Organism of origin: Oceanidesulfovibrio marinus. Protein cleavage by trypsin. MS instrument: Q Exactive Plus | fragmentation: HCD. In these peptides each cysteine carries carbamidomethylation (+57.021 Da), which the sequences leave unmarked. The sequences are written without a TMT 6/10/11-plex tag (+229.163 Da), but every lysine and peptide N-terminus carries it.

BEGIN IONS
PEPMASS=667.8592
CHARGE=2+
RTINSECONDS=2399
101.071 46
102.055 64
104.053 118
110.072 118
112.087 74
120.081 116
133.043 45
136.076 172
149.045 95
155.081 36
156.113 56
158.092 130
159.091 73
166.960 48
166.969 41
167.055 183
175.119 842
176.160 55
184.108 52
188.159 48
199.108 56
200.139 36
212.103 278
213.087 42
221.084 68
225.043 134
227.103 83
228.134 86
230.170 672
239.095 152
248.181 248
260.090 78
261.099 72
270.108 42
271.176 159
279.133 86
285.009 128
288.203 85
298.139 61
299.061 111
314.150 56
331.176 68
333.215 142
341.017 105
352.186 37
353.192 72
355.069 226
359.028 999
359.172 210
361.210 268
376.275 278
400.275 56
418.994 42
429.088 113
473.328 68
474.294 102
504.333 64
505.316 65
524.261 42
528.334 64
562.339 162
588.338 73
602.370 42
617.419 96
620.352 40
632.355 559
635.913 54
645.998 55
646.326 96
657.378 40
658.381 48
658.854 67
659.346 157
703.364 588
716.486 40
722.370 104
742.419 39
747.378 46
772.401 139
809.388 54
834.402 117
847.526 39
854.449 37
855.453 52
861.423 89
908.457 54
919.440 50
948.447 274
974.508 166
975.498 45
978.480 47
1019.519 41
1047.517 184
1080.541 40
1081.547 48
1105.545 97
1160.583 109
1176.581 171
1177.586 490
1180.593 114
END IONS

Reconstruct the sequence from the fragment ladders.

Since the precursor at m/z 667.8592 has charge 2+, its neutral mass is 1333.704 Da.

y series, C-terminal end first, starting from the mass of water plus a proton (19.018):
y1 175.119: +156.101 = R
y2 288.203: +113.084 = L/I
y 632.355: +344.152 = unidentified residues
y 747.378: +115.023 = D
y 861.423: +114.045 = N
y 974.508: +113.085 = L/I
Whole peptide (MH+) minus the last y ion: 360.20 = M with the terminal +229.16

The b series goes from the N-terminus, and its starting value is a proton (1.007):
b1 361.210: +360.203 = M with the terminal +229.16
b2 474.294: +113.084 = L/I
b3 588.338: +114.044 = N
b4 703.364: +115.026 = D
b5 834.402: +131.038 = M
b6 948.447: +114.045 = N
b7 1047.517: +99.070 = V
From the last b ion to the whole peptide (MH+ - H2O): 269.18 = tentatively L/I + R, order unknown

Matched peptide: MLNDMNVLR. Calculated mass: 1333.705 Da. The masses do not tell L from I, so that choice is not read from the ladders.

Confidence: 99%
Explained peaks:
  104.053 imm. M
  112.087 imm. R-NH3
  158.092 y1-NH3
  175.119 y1
  230.170 intact tag
  271.176 y2-NH3
  288.203 y2
  333.215 a1
  361.210 b1
  474.294 b2
  588.338 b3
  632.355 y5
  658.854 precursor-H2O++
  659.346 precursor-NH3++
  703.364 b4
  747.378 y6
  834.402 b5
  861.423 y7
  948.447 b6
  974.508 y8
  1019.519 a7
  1047.517 b7